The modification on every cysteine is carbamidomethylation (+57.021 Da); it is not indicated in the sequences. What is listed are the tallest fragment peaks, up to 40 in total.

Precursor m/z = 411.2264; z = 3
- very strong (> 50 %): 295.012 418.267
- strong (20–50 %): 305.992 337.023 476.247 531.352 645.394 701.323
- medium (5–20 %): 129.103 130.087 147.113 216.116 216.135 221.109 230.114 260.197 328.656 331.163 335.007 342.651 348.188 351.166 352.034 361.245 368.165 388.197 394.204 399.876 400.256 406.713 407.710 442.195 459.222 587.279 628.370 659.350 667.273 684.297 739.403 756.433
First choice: KSN[+0.9840]QQNLGTIK (90%) / KSNQ[+0.9840]QNLGTIK (10%)
The doubt is over which residue is modified.
Modified residues: deamidation on N3
Formula: C51H90N16O19
Calculated mass: 1230.6568 Da
Error: +0.5 ppm
Explained intensity: 57%
Cleavages seen: 9 of 10
Observed mass: 1230.657 Da
Order not shown by the fragments: K1-S2
Ion assignments, taking the likeliest candidate:
mz,ion
418.267,y4
701.323,b6
645.394,y6
531.352,y5
147.113,y1
400.256,y4-H2O
459.222,b4
361.245,y3
129.103,y1-H2O
628.370,y6-NH3
351.166,b6(2+)
587.279,b5
684.297,b6-NH3
331.163,b3
260.197,y2
342.651,b6-NH3(2+)
756.433,y7-NH3
230.114,b4(2+)
130.087,y1-NH3
442.195,b4-NH3
407.710,b7(2+)
221.109,b4-H2O(2+)
216.135,b2

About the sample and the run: Source species: Homo sapiens. Proteins were subjected to digestion with trypsin. The technique used to fragment the peptides was HCD.